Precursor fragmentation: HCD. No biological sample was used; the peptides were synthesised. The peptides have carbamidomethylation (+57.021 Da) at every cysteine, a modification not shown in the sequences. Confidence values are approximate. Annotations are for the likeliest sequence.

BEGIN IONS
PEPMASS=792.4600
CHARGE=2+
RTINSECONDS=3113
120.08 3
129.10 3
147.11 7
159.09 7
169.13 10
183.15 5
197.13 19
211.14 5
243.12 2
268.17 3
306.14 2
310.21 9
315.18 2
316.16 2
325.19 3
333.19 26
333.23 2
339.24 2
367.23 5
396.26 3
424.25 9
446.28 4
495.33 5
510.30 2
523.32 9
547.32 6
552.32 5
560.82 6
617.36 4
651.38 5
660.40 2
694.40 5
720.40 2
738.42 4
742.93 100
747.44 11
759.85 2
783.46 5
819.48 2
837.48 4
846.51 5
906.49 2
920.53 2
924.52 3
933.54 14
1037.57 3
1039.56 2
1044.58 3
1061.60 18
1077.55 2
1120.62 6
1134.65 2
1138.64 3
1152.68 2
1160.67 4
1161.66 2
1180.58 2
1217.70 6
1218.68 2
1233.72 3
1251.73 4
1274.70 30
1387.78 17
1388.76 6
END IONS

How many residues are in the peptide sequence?
15 amino acid residues.

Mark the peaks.
147.11	y1 +K
333.19	y2 +W
446.28	y3 +I
547.32	y4 +T
660.40	y5 +L
747.44	y6 +S
846.51	y7 +V
933.54	y8 +S
1061.60	y9 +Q
1160.67	y10 +V
1217.70	y11 +G
1274.70	y12 +G
1387.78	y13 +L
694.40	y13^2+
742.93	y14^2+ +P
197.13	b2 +VP
310.21	b3 +L
367.23	b4 +G
424.25	b5 +G
523.32	b6 +V
651.38	b7 +Q
738.42	b8 +S
837.48	b9 +V
924.52	b10 +S
1138.64	b12 +LT
1251.73	b13 +I
129.10	y1-H2O
315.18	y2-H2O
316.16	y2-NH3
1044.58	y9-NH3
720.40	b8-H2O
819.48	b9-H2O
906.49	b10-H2O
1120.62	b12-H2O
1233.72	b13-H2O
169.13	a2
339.24	a4
396.26	a5
495.33	a6
783.46	parent-H2O^2+
183.15	int. PL-CO
211.14	int. PL
268.17	int. PLG
325.19	int. PLGG
552.32	int. PLGGVQ
159.09	immonium W

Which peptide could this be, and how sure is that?
VPLGGVQSVSLTIWK
Estimated confidence: 99%

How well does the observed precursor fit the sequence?
The calculated m/z comes out at 792.4614, for an error of -1.8 ppm.